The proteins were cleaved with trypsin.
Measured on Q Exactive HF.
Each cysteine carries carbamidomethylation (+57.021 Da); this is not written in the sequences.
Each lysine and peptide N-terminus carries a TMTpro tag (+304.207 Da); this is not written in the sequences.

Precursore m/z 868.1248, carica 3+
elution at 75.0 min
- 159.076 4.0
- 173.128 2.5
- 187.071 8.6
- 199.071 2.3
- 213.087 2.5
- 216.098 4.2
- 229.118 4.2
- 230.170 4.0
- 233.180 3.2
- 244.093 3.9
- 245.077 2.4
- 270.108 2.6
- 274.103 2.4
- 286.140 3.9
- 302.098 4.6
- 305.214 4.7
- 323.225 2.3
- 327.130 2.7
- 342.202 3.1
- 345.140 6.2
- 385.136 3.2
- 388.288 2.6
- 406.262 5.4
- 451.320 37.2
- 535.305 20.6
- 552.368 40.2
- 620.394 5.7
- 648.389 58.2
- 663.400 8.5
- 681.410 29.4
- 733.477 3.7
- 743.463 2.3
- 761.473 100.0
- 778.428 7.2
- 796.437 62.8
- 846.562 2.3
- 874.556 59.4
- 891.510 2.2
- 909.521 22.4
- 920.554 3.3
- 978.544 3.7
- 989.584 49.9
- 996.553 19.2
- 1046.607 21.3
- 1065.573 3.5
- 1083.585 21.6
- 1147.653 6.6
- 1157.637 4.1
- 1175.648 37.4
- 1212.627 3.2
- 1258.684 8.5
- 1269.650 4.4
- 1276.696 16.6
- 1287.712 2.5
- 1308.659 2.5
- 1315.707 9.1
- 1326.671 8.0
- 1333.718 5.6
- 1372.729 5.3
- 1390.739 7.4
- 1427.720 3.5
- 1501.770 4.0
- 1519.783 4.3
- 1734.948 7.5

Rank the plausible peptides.
  TEILLDGETGGESSLDETK (99%)

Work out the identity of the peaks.
y1 (451.320) | y2 (552.368) | y3 (681.410) | y4 (796.437) | y5 (909.521) | y6 (996.553) | y7 (1083.585) | y8 (1212.627) | y9 (1269.650) | y10 (1326.671) | y11 (1427.720) | b1 (406.262) | b2 (535.305) | b3 (648.389) | b4 (761.473) | b5 (874.556) | b6 (989.584) | b7 (1046.607) | b8 (1175.648) | b9 (1276.696) | b10 (1333.718) | b11 (1390.739) | b12 (1519.783) | y3-18 (663.400) | y4-18 (778.428) | y5-18 (891.510) | y6-18 (978.544) | y7-18 (1065.573) | y10-18 (1308.659) | b4-18 (743.463) | b8-18 (1157.637) | b9-18 (1258.684) | b10-18 (1315.707) | b11-18 (1372.729) | b12-18 (1501.770) | a3 (620.394) | a4 (733.477) | a5 (846.562) | a8 (1147.653) | internal-TG (159.076) | internal-GE (187.071) | internal-TGG (216.098) | internal-LD (229.118) | internal-GGE (244.093) | internal-DE (245.077) | internal-GES (274.103) | internal-LDG (286.140) | internal-DGE (302.098) | internal-LLD (342.202) | internal-GETG (345.140) | cleaved tag (305.214)

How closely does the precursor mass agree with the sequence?
Expected m/z 868.1245; deviation +0.3 ppm.

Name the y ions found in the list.
y1, y2, y3, y4, y5, y6, y7, y8, y9, y10 and y11.